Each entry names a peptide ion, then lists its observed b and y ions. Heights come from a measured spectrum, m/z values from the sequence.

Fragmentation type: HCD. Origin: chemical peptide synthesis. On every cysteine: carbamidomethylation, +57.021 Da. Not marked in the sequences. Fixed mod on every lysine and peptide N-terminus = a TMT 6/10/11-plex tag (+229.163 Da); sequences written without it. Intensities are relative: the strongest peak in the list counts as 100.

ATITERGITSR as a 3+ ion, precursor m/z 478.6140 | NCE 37
175.119	72	y1
262.151	14	y2
301.207	22	b1
345.206	23	y6++
363.199	33	y3
402.255	100	b2
409.728	4	y7++
451.269	16	b6++
460.251	7	y8++
476.283	15	y4
479.780	17	b7++
515.339	63	b3
516.793	5	y9++
533.304	86	y5
536.322	14	b8++
567.317	14	y10++
586.845	11	b9++
616.387	40	b4
630.361	38	b10++
745.429	19	b5

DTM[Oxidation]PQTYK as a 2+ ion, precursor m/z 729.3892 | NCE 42
345.197	88	b1
376.276	78	y1
433.253	3	y5++
446.245	100	b2
539.339	59	y2
593.280	18	b3
640.387	57	y3
768.445	11	y4
865.498	87	y5

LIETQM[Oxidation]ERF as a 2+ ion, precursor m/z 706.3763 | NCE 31
166.086	20	y1
322.187	49	y2
343.254	100	b1
451.230	17	y3
456.338	55	b2
585.381	100	b3
623.837	58	b8++
686.429	27	b4
814.487	83	b5
827.372	20	y6
956.414	26	y7
961.523	18	b6
1069.498	61	y8
1090.565	29	b7

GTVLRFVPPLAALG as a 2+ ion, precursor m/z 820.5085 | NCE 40
189.123	23	y2
260.160	2	y3
287.192	6	b1
388.239	9	b2
487.308	23	b3
501.819	31	b7++
541.334	4	y6
550.345	65	b8++
598.871	59	b9++
600.392	13	b4
638.387	30	y7
655.413	93	b10++
690.932	100	b11++
726.450	29	b12++
756.493	11	b5
782.992	3	b13++
903.561	10	b6
1002.630	15	b7
1040.625	2	y10
1153.709	3	y11
1196.735	2	b9
1252.778	1	y12
1309.819	4	b10
1380.856	6	b11
1451.894	3	b12

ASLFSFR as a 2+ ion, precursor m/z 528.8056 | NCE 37
175.119	100	y1
301.207	26	b1
322.187	12	y2
388.239	34	b2
409.219	8	y3
501.323	90	b3
556.288	11	y4
648.392	84	b4
669.372	9	y5
735.424	91	b5
756.404	39	y6

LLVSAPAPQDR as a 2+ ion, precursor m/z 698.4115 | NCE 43
175.119	83	y1
290.146	7	y2
343.254	100	b1
418.204	2	y3
456.338	63	b2
515.257	20	y4
555.407	29	b3
586.294	3	y5
642.439	31	b4
683.347	22	y6
713.476	24	b5
754.384	8	y7
810.529	4	b6
841.416	20	y8
881.566	6	b7
940.485	14	y9
1053.569	15	y10

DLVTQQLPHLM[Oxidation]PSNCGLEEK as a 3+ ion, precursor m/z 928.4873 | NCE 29
345.197	15	b1
376.276	24	y1
458.281	15	b2
505.318	15	y2
557.350	30	b3
631.359	65	b9++
634.361	12	y3
658.397	13	b4
687.901	35	b10++
705.334	3	y10++
747.445	6	y4
761.418	42	b11++
786.456	20	b5
804.466	19	y5
830.405	3	y12++
853.461	2	b13++
878.932	23	y13++
910.482	4	b14++
914.514	66	b6
935.474	3	y14++
964.497	13	y6
1027.599	88	b7
1078.540	10	y7
1114.056	2	y17++
1124.651	1	b8
1165.572	9	y8
1204.593	2	b19++
1220.132	2	y19++
1262.625	100	y9
1374.794	4	b10
1409.660	13	y10
1522.744	6	y11
1659.803	2	y12
1756.856	3	y13

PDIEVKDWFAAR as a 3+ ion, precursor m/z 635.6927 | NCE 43
175.119	100	y1
246.156	11	y2
317.193	15	y3
327.223	2	b1
383.188	1	y6++
442.250	89	b2
464.262	12	y4
555.334	16	b3
561.817	3	y7++
570.855	11	b6++
611.351	10	y8++
628.369	85	b7++
650.341	97	y5
675.872	5	y9++
684.377	26	b4
721.408	14	b8++
732.414	20	y10++
765.368	10	y6
783.445	9	b5
789.927	3	y11++
794.942	9	b9++
830.461	4	b10++
865.980	7	b11++
1122.626	3	y7
1221.694	3	y8
1350.737	3	y9

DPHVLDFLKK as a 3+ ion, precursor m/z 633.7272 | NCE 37
290.158	11	b3++
339.692	4	b4++
345.197	100	b1
367.270	5	y2++
376.276	40	y1
423.812	6	y3++
442.250	4	b2
453.748	7	b6++
497.347	83	y4++
554.860	12	y5++
579.309	20	b3
611.402	26	y6++
660.936	22	y7++
678.377	13	b4
729.466	17	y8++
733.534	9	y2
762.453	5	b9++
777.992	88	y9++
791.461	6	b5
846.618	5	y3
906.488	27	b6
993.686	9	y4
1053.557	3	b7
1221.797	10	y6
1320.865	5	y7